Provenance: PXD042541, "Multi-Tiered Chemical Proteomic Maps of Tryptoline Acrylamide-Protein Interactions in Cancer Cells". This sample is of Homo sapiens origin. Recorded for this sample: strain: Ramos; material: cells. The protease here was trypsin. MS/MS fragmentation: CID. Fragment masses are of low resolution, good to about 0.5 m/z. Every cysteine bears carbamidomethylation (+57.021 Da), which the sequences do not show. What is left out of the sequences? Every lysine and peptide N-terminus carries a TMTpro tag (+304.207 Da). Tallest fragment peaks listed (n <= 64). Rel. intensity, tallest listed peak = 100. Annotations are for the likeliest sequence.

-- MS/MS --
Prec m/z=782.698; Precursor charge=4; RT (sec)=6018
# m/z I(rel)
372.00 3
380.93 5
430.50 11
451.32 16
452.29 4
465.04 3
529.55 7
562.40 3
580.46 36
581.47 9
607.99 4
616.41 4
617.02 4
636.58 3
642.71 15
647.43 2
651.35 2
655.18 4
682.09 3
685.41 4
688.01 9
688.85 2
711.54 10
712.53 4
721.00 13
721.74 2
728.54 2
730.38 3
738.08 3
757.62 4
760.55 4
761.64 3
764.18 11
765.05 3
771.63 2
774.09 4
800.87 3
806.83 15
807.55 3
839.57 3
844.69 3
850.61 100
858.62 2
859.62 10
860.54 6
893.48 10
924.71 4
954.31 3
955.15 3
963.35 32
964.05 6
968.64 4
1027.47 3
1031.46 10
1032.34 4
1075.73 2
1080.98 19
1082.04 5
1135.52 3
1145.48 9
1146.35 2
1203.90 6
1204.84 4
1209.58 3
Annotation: b5++ at 430.50, y1+ at 451.32, y1+ iso1 at 452.29, y2-H2O+ at 562.40, y2+ at 580.46, y2+ iso1 at 581.47, b3+ at 647.43, y3+ at 711.54, y3+ iso1 at 712.53, b4+ at 760.55, y4+ at 839.57, b5+ at 859.62, b5+ iso1 at 860.54, y11++ at 963.35, y5+ at 968.64, b13++ at 1031.46, b7+ at 1075.73, b14++ at 1080.98, b15++ at 1145.48, b8+ at 1203.90, b8+ iso1 at 1204.84
Assignment: LQTLVSEQPNKDVVEQMEK [0.99]
PTMs: only the fixed ones
Formula: C118[13C]21H234N28[15N]6O43S
Calculated monoisotopic mass: 3126.7416 Da
Cleavages seen: 11 of 18
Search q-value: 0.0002
Order not fixed by the main ion series: L1-T3, S6-E7, P9-V13